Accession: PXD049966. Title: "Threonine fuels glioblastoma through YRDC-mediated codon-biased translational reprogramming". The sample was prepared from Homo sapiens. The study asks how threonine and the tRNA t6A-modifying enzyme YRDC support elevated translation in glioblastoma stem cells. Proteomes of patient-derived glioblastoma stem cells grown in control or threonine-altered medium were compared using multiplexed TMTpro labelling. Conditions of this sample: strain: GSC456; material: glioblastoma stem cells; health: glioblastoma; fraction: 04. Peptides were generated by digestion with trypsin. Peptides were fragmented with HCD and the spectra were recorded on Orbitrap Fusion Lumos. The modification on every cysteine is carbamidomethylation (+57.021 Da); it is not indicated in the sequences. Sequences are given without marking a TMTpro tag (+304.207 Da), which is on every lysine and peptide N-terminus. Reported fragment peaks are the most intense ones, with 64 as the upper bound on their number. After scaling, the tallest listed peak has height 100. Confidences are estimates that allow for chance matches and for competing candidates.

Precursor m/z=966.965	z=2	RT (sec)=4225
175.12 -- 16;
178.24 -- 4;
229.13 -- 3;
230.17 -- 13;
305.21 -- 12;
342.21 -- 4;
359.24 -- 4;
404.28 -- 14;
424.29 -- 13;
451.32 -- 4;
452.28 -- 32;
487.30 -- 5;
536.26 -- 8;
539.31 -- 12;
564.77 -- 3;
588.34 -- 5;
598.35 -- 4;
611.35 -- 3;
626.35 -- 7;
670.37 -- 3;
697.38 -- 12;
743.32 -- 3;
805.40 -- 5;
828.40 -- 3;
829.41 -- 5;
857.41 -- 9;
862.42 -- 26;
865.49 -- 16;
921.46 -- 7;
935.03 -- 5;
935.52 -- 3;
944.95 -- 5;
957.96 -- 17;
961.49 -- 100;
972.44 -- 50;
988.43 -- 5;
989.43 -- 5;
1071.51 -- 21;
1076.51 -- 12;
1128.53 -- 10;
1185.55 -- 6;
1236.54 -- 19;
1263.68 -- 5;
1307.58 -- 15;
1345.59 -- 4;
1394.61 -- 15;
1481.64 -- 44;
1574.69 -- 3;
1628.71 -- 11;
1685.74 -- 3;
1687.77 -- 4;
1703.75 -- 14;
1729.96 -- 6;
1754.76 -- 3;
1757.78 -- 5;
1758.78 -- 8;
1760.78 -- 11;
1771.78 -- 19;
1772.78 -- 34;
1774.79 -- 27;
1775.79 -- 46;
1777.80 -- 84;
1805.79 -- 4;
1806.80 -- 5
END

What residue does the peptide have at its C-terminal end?
It is arginine (R).

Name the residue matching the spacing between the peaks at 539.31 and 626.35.
With a residue mass of 87.03, serine (S) matches the gap of 87.04.

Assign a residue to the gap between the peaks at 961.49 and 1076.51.
Delta = 115.02; match: aspartate (D) (residue mass 115.03).

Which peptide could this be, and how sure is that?
FSSACDVGGCTGALAR
Estimated confidence: 0.99
Also possible: -

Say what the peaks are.
y1 = 175.12; y3 = 359.24; y5 = 487.30; y6 = 588.34; y8 = 805.40; y9 = 862.42; y10 = 961.49; y11 = 1076.51; y12 = 1236.54; y13 = 1307.58; y14 = 1394.61; y15 = 1481.64; b1 = 452.28; b2 = 539.31; b3 = 626.35; b4 = 697.38; b5 = 857.41; b6 = 972.44; b7 = 1071.51; b8 = 1128.53; b9 = 1185.55; b10 = 1345.59; b13 = 1574.69; b14 = 1687.77; y2-NH3 = 229.13; y3-NH3 = 342.21; a1 = 424.29; a3 = 598.35; a5 = 829.41; prec-H2O^2 = 957.96; intact tag = 305.21

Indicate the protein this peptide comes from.
Probable bifunctional dTTP/UTP pyrophosphatase/methyltransferase protein (ASMTL, O95671), residues 452 to 467.

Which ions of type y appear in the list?
y1, y3, y5, y6, y8, y9, y10, y11, y12, y13, y14 and y15.

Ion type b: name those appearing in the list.
b1, b2, b3, b4, b5, b6, b7, b8, b9, b10, b13 and b14.

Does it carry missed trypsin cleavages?
Count: 0.